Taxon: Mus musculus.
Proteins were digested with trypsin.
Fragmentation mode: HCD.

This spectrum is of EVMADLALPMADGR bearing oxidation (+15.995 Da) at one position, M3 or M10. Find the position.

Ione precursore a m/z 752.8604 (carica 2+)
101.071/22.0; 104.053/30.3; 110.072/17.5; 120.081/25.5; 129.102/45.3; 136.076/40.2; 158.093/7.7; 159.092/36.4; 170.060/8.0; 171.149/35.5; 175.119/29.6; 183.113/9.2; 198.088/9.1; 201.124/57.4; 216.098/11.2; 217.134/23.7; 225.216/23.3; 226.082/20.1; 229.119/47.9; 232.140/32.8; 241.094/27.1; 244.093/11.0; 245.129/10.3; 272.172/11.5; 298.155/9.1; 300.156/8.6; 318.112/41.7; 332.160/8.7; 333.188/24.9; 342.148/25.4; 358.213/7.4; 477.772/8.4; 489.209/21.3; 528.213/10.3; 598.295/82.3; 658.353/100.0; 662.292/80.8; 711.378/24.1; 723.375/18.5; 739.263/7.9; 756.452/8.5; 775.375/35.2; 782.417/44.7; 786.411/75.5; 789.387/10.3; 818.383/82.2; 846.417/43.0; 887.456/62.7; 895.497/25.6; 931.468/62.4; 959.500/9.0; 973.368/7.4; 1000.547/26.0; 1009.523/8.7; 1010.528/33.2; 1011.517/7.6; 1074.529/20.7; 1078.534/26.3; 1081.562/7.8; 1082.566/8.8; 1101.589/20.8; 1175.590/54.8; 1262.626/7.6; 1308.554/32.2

There is a fit between y6 at 662.292, y7 at 775.375 and y8 at 846.417 and M10, and none between y6 at 662.292, y7 at 775.375 and y8 at 846.417 and M3. M10 is the modified position, so the peptide reads EVMADLALPM[Oxidation]ADGR.

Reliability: very strong
Peak labels:
  598.295 y6-CH4SO
  662.292 y6
  201.124 a2
  229.119 b2
  782.417 y8-CH4SO
  846.417 y8
  318.112 int(MAD)
  775.375 y7
  1010.528 y10-CH4SO
  232.140 y2
  104.053 M immonium
  175.119 y1
  895.497 y9-CH4SO
  342.148 b3-H2O
  711.378 y7-CH4SO
  1074.529 y10
  244.093 int(ADG)
  528.213 b5-H2O
  959.500 y9
  1082.566 y11-CH4SO+i
  332.160 a3
  300.156 int(ADL)
  1081.562 y11-CH4SO
  158.093 y1-NH3